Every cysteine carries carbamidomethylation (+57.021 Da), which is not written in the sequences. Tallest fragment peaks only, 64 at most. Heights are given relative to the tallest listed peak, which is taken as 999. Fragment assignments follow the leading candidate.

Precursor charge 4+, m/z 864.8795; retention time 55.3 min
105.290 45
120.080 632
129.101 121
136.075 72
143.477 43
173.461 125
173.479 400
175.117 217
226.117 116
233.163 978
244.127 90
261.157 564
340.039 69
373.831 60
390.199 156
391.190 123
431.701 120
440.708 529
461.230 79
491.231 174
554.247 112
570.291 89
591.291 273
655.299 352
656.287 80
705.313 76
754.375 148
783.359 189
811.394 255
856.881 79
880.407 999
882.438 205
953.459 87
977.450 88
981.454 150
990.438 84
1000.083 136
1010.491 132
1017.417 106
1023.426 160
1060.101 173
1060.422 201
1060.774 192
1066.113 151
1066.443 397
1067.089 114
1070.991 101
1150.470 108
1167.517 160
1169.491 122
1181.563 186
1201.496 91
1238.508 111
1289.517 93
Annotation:
880.41  y7
233.16  a2
120.08  immonium F
261.16  b2
440.71  y7^2
1066.44  y27^3 13C
655.30  y5
175.12  y1
783.36  y6
491.23  y8^2
1167.52  y10
390.20  b3
1066.11  y27^3
981.45  y8
391.19  y3
431.70  y7-H2O^2
226.12  internal PQ
554.25  y4
1238.51  b21^2
1201.50  y20-NH3^2
136.08  immonium Y
Top candidate: FLEAYNDGKQNDESKFENCGETPQTYTDR (very likely)
PTMs: only the fixed ones | Formula: C146H214N40O56S | Calculated mass: 3455.4848 Da | Matched intensity: 60% | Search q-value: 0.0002 | Residues the ladder does not order: F1-L2, A4-C19, G20-E21, T27-D28

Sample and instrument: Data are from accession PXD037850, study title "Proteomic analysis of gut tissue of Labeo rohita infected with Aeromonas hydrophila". The material is from Labeo rohita. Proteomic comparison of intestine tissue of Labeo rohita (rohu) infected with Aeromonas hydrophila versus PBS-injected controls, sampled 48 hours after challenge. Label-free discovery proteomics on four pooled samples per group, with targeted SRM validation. Sample details: material: intestine tissue; treatment: vehicle (PBS injection); time: 48 hours post infection. Proteins were proteolysed with trypsin. For these measurements the instrument was Orbitrap Fusion and fragmentation was done by HCD.